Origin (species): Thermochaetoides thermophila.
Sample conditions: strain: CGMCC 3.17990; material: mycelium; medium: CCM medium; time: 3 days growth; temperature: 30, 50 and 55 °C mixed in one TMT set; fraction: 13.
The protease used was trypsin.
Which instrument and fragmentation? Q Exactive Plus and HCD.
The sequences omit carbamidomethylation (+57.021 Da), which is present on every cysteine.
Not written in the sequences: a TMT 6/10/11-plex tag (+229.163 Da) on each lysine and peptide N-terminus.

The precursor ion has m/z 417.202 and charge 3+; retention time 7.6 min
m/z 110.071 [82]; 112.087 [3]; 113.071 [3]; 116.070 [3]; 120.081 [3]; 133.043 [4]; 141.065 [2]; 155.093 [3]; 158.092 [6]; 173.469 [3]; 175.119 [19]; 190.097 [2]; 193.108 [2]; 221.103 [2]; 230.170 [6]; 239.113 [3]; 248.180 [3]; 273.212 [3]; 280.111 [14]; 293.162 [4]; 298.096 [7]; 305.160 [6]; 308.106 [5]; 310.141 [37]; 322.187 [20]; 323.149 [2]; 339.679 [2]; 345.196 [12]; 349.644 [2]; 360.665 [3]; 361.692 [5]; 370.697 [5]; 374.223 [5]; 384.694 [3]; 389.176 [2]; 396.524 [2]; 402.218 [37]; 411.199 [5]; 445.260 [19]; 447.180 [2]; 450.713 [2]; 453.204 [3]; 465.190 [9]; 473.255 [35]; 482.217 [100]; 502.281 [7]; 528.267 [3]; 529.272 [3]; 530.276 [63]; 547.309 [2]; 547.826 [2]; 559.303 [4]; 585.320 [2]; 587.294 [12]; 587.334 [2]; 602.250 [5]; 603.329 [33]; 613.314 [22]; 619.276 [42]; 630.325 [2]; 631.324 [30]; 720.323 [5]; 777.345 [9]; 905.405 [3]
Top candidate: DGAGTHCFR (near certain, 99%)
Elemental formula: C49[13C]4H81N16[15N]O16S; Theoretical neutral mass: 1248.5872 Da; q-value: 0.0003; Source protein: Secreted protein (CTHT_0049140, G0SB73); Protein positions: 184-192; Protein's organism: Chaetomium thermophilum; Neutral mass: 1248.584 Da
Peak labels: 482.22 -> y3, 110.07 -> imm H, 530.28 -> b4, 619.28 -> y4, 310.14 -> y4++, 402.22 -> b2, 473.26 -> b3, 603.33 -> a5, 631.32 -> b5, 613.31 -> b5-H2O, 322.19 -> y2, 175.12 -> y1, 445.26 -> a3, 280.11 -> int(CF-CO), 345.20 -> b1, 465.19 -> y3-NH3, 777.35 -> y6, 298.10 -> int(HC), 502.28 -> a4, 230.17 -> cleaved tag, 158.09 -> y1-NH3, 305.16 -> y2-NH3, 411.20 -> precursor-H2O+++, 602.25 -> y4-NH3, 720.32 -> y5, 374.22 -> a2, 308.11 -> int(CF), 133.04 -> imm C(cam), 905.41 -> y8, 360.67 -> y5++, 384.69 -> b6++, 239.11 -> int(TH), 120.08 -> imm F, 453.20 -> y8++, 112.09 -> imm R-NH3, 389.18 -> y6++, 221.10 -> int(TH-H2O)